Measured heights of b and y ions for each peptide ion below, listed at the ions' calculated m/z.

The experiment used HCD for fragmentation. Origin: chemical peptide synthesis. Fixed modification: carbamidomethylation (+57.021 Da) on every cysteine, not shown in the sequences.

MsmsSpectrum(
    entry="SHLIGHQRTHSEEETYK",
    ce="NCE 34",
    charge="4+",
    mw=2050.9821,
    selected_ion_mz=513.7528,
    masses=[147.113, 225.098, 310.176, 323.177, 338.182, 389.876, 411.224, 418.887, 443.195, 451.266, 461.901, 469.888, 504.915, 508.288, 515.574, 515.781, 534.582, 540.266, 547.929, 572.276, 581.612, 584.310, 609.971, 640.299, 669.309, 692.347, 704.329, 756.869, 772.858, 798.352, 801.369, 821.390, 857.911, 871.914, 885.384],
    heights=[33, 100, 18, 3, 31, 6, 14, 6, 2, 3, 6, 2, 9, 6, 11, 3, 21, 9, 9, 26, 2, 7, 41, 5, 22, 3, 14, 10, 6, 8, 35, 18, 6, 5, 13],
    assignment=["y1", "b2", "y2", "b6^2", "b3", "b10^3", "y3", "b11^3", "y7^2", "b4", "b12^3", "y11^3", "b13^3", "b5", "y12^3", "b9^2", "y13^3", "y4", "b14^3", "y14^3", "b15^3", "b10^2", "y15^3", "y10^2", "y5", "b12^2", "y11^2", "b13^2", "y12^2", "y6", "y13^2", "b14^2", "y14^2", "b15^2", "y7"]
)

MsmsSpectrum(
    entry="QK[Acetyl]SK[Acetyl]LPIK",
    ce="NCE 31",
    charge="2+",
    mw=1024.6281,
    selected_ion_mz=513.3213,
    masses=[147.113, 260.197, 299.171, 357.250, 383.727, 386.203, 449.292, 470.334, 556.309, 640.439, 669.393, 727.471, 897.577],
    heights=[35, 8, 10, 97, 1, 12, 6, 31, 5, 20, 11, 100, 10],
    assignment=["y1", "y2", "b2", "y3", "b6^2", "b3", "y7^2", "y4", "b4", "y5", "b5", "y6", "y7"]
)

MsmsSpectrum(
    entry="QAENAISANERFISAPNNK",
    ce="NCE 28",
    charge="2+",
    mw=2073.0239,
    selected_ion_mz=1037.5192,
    masses=[261.156, 472.251, 514.226, 543.289, 627.310, 630.321, 873.450, 937.971, 964.466, 973.490, 1046.574, 1444.718, 1447.729, 1602.787],
    heights=[10, 100, 19, 19, 10, 38, 14, 10, 5, 10, 10, 14, 19, 24],
    assignment=["y2", "y4", "b5", "y5", "b6", "y6", "y16^2", "y17^2", "b18^2", "y18^2", "y9", "b13", "y13", "b15"]
)

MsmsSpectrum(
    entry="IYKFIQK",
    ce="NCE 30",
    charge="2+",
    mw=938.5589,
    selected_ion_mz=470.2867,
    masses=[147.113, 275.171, 277.155, 332.213, 388.255, 405.250, 413.745, 535.324, 552.318, 663.419, 665.402, 793.461, 826.482],
    heights=[21, 13, 14, 11, 15, 2, 39, 43, 13, 100, 6, 3, 77],
    assignment=["y1", "y2", "b2", "y5^2", "y3", "b3", "y6^2", "y4", "b4", "y5", "b5", "b6", "y6"]
)

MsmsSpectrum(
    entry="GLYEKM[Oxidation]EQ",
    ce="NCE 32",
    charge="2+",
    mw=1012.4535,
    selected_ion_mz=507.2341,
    masses=[147.076, 171.113, 334.176, 422.181, 423.154, 551.249, 680.292, 843.355],
    heights=[46, 44, 15, 38, 39, 91, 80, 100],
    assignment=["y1", "b2", "b3", "y6^2", "y3", "y4", "y5", "y6"]
)

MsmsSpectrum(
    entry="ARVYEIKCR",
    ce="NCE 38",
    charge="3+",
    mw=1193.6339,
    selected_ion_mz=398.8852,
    masses=[175.119, 228.146, 288.668, 327.214, 335.150, 463.245, 490.277, 576.329, 619.320, 705.371],
    heights=[100, 30, 6, 27, 60, 96, 47, 20, 68, 5],
    assignment=["y1", "b2", "y4^2", "b3", "y2", "y3", "b4", "y4", "b5", "y5"]
)

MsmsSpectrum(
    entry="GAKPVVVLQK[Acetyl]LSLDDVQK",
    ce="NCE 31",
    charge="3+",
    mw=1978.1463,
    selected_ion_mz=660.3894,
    masses=[147.113, 257.161, 275.171, 374.240, 453.282, 489.267, 531.837, 552.350, 604.294, 608.333, 651.419, 717.378, 764.503, 804.410, 892.561, 917.494, 1062.667, 1087.599, 1215.658],
    heights=[5, 7, 15, 7, 3, 10, 24, 30, 19, 4, 41, 22, 21, 100, 19, 56, 15, 28, 3],
    assignment=["y1", "b3", "y2", "y3", "b5", "y4", "b10^2", "b6", "y5", "y10^2", "b7", "y6", "b8", "y7", "b9", "y8", "b10", "y9", "y10"]
)

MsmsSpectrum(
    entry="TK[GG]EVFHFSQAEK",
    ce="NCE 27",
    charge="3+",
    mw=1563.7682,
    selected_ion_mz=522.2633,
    masses=[147.113, 276.155, 344.193, 347.193, 423.709, 428.719, 473.235, 475.251, 497.243, 502.253, 545.769, 546.777, 562.283, 572.304, 609.799, 611.299, 645.317, 709.352, 709.839, 719.372, 732.367, 846.410, 856.431, 993.479],
    heights=[27, 7, 12, 7, 27, 29, 10, 3, 29, 9, 6, 20, 38, 10, 9, 100, 22, 69, 17, 29, 27, 15, 6, 12],
    assignment=["y1", "y2", "b2", "y3", "y7^2", "b6^2", "b3", "y4", "y8^2", "b7^2", "b8^2", "y9^2", "y5", "b4", "b9^2", "y10^2", "b10^2", "y6", "b11^2", "b5", "y11^2", "y7", "b6", "y8"]
)

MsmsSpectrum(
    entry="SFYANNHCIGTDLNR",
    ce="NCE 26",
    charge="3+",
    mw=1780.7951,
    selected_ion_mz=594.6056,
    masses=[175.119, 235.108, 289.162, 398.171, 402.246, 517.273, 543.261, 600.283, 618.321, 657.304, 675.342, 692.823, 774.355, 788.426, 847.889, 948.457, 1085.516],
    heights=[1, 21, 1, 4, 5, 2, 4, 3, 3, 13, 13, 35, 100, 4, 2, 5, 2],
    assignment=["y1", "b2", "y2", "b3", "y3", "y4", "y9^2", "y10^2", "y5", "y11^2", "y6", "y12^2", "y13^2", "y7", "y14^2", "y8", "y9"]
)

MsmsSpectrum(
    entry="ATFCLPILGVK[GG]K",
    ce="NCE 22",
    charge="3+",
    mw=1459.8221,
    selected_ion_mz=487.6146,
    masses=[147.113, 173.092, 244.663, 273.174, 329.716, 389.251, 434.784, 491.326, 545.341, 571.342, 593.275, 644.876, 658.425, 690.328, 695.400, 771.509, 803.412, 868.561, 981.646],
    heights=[5, 20, 3, 5, 31, 8, 18, 11, 100, 10, 32, 54, 68, 34, 5, 5, 54, 29, 6],
    assignment=["y1", "b2", "y3^2", "y4^2", "y5^2", "y2", "y7^2", "y8^2", "y4", "y9^2", "b5", "y10^2", "y5", "b6", "y11^2", "y6", "b7", "y7", "y8"]
)

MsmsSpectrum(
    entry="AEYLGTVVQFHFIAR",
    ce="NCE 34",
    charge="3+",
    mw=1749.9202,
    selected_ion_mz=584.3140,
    masses=[175.119, 201.087, 246.156, 322.187, 359.240, 364.150, 395.722, 459.751, 477.234, 506.309, 509.285, 558.819, 609.343, 637.854, 643.367, 694.396, 775.928, 790.436, 918.494, 1017.563, 1116.631, 1217.679, 1274.700],
    heights=[18, 100, 15, 8, 16, 47, 8, 10, 2, 34, 39, 19, 10, 51, 47, 15, 4, 51, 60, 43, 10, 2, 10],
    assignment=["y1", "b2", "y2", "y5^2", "y3", "b3", "y6^2", "y7^2", "b4", "y4", "y8^2", "y9^2", "y10^2", "y11^2", "y5", "y12^2", "y13^2", "y6", "y7", "y8", "y9", "y10", "y11"]
)

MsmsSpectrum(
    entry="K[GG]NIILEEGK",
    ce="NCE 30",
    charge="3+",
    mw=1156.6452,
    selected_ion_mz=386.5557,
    masses=[147.113, 179.098, 204.134, 288.155, 333.177, 357.188, 413.245, 458.261, 462.219, 470.272, 575.304, 583.356, 688.388],
    heights=[29, 2, 40, 3, 35, 32, 8, 1, 35, 81, 100, 7, 27],
    assignment=["y1", "b2^2", "y2", "y5^2", "y3", "b2", "b6^2", "y8^2", "y4", "b3", "y5", "b4", "y6"]
)